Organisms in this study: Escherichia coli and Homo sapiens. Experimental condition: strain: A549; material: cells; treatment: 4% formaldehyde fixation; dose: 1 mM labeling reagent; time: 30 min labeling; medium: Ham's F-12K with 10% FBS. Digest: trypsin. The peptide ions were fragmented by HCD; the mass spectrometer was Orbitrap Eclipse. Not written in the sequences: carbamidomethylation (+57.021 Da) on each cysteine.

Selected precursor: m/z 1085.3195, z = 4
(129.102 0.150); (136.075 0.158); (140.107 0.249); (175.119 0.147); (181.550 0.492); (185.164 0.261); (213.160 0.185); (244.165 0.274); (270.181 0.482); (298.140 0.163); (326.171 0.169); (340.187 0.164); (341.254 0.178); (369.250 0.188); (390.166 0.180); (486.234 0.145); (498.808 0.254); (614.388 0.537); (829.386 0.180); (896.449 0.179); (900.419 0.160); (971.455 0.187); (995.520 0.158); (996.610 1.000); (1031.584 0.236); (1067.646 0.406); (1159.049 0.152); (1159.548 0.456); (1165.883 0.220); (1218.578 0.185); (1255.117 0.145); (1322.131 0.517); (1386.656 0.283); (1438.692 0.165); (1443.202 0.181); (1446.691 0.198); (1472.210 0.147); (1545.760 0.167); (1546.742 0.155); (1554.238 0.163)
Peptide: FLPREEGPYEVEVTYDGVPVPGSPFPLEAVAPTK(prop)PSK(prop)VK
Assignment confidence: about even, 40%
Lower-ranked matches: something else, about even, 60%
Peak labels:
996.610  y8
614.388  y5
1067.646  y9
498.808  y8(2+)
1031.584  y19(2+)
1446.691  b12
1218.578  b10
390.166  internal PYE
1545.760  b13
340.187  internal PLE
136.075  imm. Y
129.102  y1-H2O
486.234  internal PGSPF